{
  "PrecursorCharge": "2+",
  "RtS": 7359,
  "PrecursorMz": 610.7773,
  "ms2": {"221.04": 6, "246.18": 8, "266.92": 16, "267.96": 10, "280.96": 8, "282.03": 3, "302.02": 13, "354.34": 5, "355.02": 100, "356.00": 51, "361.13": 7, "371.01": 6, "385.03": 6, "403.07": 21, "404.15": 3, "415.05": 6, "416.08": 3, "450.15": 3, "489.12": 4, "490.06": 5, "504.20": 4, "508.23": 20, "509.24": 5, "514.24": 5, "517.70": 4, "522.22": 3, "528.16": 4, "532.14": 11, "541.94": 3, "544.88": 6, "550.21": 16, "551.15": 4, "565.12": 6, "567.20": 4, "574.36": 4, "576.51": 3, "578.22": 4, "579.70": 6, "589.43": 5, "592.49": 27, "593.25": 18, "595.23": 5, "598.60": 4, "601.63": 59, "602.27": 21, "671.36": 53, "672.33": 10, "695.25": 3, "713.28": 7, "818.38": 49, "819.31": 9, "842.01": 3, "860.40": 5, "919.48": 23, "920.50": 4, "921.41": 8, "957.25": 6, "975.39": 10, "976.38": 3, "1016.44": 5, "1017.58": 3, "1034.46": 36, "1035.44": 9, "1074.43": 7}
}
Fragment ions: y2 246.18 | y3 361.13 | y4 508.23 | y5 671.36 | y6 818.38 | y7 919.48 | y8 1034.46 | y8++ 517.70 | b3 302.02 | b4 403.07 | b5 550.21 | b6 713.28 | b7 860.40 | b8 975.39 | b9 1074.43 | y8-H2O 1016.44 | b4-H2O 385.03 | b5-H2O 532.14 | b6-H2O 695.25 | a5 522.22 | precursor-H2O++ 601.63 | b4 isotope 404.15 | y4 isotope 509.24 | b5 isotope 551.15 | y5 isotope 672.33 | y6 isotope 819.31 | y7 isotope 920.50 | b8 isotope 976.38 | y8-H2O isotope 1017.58 | y8 isotope 1035.44
Proposed peptides:
#1 DADTFYFDVK	confident, 99%
Elemental formula: C57H77N11O19 | Calculated mass: 1219.5397 Da | Intensity explained: 53% | Bonds covered: 8 of 9 | Precursor neutral mass: 1219.540 Da | Peptide ends: one end was not made by the enzyme | Order taken from the database: D1-A2

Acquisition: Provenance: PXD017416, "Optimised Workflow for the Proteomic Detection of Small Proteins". Recorded for this sample: organism: Bacillus subtilis; strain: 168 trp+; material: cells; extract: Arg-C digest; method: LTQ Orbitrap Elite, CID. The fragments were produced by CID. Fragment masses are of low resolution, good to about 0.5 m/z.